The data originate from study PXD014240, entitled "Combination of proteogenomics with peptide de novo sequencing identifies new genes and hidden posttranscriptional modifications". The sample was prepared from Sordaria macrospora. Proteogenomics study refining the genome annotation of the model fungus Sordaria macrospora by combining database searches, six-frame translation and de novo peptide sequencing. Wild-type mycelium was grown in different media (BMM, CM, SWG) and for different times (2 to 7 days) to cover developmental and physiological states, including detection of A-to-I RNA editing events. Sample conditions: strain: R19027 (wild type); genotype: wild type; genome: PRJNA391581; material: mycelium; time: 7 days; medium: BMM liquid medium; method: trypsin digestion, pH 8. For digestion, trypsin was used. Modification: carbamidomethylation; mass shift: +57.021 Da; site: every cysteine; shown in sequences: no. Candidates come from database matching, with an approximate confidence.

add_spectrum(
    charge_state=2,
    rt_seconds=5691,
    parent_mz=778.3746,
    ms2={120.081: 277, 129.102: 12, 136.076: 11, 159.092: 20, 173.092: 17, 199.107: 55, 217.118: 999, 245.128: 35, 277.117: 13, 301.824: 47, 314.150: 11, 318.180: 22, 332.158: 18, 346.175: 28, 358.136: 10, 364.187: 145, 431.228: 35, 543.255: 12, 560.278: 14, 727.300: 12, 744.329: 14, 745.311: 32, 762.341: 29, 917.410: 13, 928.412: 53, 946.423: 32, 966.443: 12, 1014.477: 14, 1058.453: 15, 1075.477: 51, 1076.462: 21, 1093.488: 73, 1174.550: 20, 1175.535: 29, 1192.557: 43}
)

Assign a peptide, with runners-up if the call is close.
LGFAGNDSPSFVFPT (99%)

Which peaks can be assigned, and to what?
{"y2": 217.118, "y3": 364.187, "b3": 318.180, "b6": 560.278, "b8": 762.341, "b10": 946.423, "b11": 1093.488, "b12": 1192.557, "y2-H2O": 199.107, "y3-H2O": 346.175, "b6-NH3": 543.255, "b8-H2O": 744.329, "b8-NH3": 745.311, "b10-H2O": 928.412, "b11-H2O": 1075.477, "b11-NH3": 1076.462, "b12-H2O": 1174.550, "b12-NH3": 1175.535, "internal-FP": 245.128, "internal-PSF-H2O": 314.150, "internal-PSF": 332.158, "internal-AGND": 358.136, "internal-PSFV": 431.228, "immonium F": 120.081}